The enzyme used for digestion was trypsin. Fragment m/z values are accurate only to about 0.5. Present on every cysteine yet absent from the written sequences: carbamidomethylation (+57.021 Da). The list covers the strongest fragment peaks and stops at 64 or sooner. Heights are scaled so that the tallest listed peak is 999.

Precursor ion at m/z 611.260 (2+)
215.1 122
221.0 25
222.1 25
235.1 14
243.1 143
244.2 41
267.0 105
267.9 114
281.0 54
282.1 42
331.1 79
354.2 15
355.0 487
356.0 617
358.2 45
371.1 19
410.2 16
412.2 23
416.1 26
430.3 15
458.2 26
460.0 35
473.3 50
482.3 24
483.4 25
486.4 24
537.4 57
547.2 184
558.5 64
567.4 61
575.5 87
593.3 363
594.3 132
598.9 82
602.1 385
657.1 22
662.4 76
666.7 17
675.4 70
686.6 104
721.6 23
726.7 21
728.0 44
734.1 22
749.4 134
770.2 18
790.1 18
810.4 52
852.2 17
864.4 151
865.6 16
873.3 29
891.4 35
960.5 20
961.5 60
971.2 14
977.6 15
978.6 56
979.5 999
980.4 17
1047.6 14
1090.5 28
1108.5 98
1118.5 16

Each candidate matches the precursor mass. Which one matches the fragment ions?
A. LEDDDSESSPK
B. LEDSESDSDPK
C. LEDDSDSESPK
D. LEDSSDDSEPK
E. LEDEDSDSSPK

C, which is LEDDSDSESPK. b and y ions matched in the spectrum: 13 for A, 8 for B, 15 for C, 9 for D and 11 for E.

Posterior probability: 99%
Fragment matches: y9 (979.5), prec-H2O^2 (602.1), y5 (547.2), y8 (864.4), b2 (243.1), y7 (749.4), a2 (215.1), y10 (1108.5), y3 (331.1), y6 (662.4), b6 (675.4), y9-H2O (961.5), b9 (978.6), b4 (473.3), b3 (358.2), b8 (891.4), b8-H2O (873.3), y10-H2O (1090.5), y9 iso1 (980.4), y8 iso1 (865.6)